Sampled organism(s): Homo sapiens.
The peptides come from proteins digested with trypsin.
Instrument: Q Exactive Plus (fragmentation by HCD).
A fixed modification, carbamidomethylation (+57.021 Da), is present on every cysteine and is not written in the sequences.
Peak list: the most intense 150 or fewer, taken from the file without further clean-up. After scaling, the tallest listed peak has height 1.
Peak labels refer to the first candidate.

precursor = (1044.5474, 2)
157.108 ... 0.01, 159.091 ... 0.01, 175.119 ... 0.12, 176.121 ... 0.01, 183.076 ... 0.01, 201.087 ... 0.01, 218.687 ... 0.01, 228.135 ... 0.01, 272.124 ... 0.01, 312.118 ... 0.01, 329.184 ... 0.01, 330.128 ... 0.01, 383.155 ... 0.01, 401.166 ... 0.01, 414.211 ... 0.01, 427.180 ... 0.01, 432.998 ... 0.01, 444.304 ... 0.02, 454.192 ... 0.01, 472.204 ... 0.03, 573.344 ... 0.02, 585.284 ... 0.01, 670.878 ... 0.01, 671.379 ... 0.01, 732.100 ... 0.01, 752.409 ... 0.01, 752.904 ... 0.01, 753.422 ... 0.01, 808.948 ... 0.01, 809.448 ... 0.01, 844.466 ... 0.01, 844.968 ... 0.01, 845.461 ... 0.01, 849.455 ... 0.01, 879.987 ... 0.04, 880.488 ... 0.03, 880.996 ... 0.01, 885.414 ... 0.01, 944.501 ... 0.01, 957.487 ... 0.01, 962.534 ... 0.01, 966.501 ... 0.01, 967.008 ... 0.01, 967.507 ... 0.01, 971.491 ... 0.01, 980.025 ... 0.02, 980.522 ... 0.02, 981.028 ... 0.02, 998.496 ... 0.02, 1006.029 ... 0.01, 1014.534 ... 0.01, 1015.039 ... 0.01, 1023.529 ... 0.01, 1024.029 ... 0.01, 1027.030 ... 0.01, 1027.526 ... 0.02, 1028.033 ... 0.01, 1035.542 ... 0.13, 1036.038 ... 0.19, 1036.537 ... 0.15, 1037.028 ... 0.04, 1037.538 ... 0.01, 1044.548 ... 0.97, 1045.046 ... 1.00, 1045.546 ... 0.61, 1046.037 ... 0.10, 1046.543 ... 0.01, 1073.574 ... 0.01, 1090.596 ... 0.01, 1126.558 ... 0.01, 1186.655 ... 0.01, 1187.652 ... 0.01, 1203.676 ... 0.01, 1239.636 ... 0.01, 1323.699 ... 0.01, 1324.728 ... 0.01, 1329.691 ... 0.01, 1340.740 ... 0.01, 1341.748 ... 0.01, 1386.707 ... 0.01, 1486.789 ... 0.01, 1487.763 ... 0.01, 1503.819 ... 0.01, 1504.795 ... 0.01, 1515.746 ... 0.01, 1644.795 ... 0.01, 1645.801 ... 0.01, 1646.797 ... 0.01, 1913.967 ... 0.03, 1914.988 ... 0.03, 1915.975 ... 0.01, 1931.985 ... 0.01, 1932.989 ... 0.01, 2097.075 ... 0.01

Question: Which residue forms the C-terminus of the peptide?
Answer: R (arginine).

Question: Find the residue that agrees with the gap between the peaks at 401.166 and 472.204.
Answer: Measured gap 71.038 versus residue mass 71.037: a match to alanine (A).

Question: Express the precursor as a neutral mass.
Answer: Multiplying (m/z − 1.00728) by 2 gives a neutral mass of 2087.080 Da.

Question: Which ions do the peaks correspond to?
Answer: 175.119 = y1 | 444.304 = y3 | 573.344 = y4 | 849.455 = y6 | 962.534 = y7 | 1090.596 = y8 | 1203.676 = y9 | 1340.740 = y10 | 670.878 = y10(2+) | 1503.819 = y11 | 752.409 = y11(2+) | 808.948 = y12(2+) | 844.466 = y13(2+) | 879.987 = y14(2+) | 944.501 = y15(2+) | 980.025 = y16(2+) | 201.087 = b2 | 330.128 = b3 | 401.166 = b4 | 472.204 = b5 | 585.284 = b6 | 885.414 = b8 | 998.496 = b9 | 1126.558 = b10 | 1239.636 = b11 | 1386.707 = b12 | 1515.746 = b13 | 1644.795 = b14 | 1913.967 = b16 | 957.487 = b16(2+) | 157.108 = y1-18 | 1073.574 = y8-17 | 1186.655 = y9-17 | 1323.699 = y10-17 | 1486.789 = y11-17 | 183.076 = b2-18 | 312.118 = b3-18 | 383.155 = b4-18 | 454.192 = b5-18 | 1035.542 = precursor-18(2+) | 1036.038 = precursor-17(2+) | 1044.548 = precursor(2+) | 272.124 = int AEA | 414.211 = int IYH | 176.121 = y1 13C | 671.379 = y10(2+) 13C | 752.904 = y11(2+) 13C | 809.448 = y12(2+) 13C | 844.968 = y13(2+) 13C | 880.488 = y14(2+) 13C | 880.996 = y14(2+) 13C2 | 980.522 = y16(2+) 13C | 981.028 = y16(2+) 13C2 | 1036.537 = precursor-17(2+) 13C | 1045.046 = precursor(2+) 13C | 1045.546 = precursor(2+) 13C2 | 1187.652 = y9-17 13C | 1341.748 = y10 13C | 1645.801 = b14 13C | 1646.797 = b14 13C2

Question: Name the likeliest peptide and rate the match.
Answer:
#1 EAEAAIYHLQLFEELRR: 0.99

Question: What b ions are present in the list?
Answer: b2, b3, b4, b5, b6, b8, b9, b10, b11, b12, b13, b14 and b16.

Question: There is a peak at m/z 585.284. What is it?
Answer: The peak at m/z 585.284 belongs to b6, i.e. the first 6 residues (EAEAAI), charge 1+.

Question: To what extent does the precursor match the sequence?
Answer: The theoretical value, m/z 1044.5473, yields a relative error of +0.1 ppm.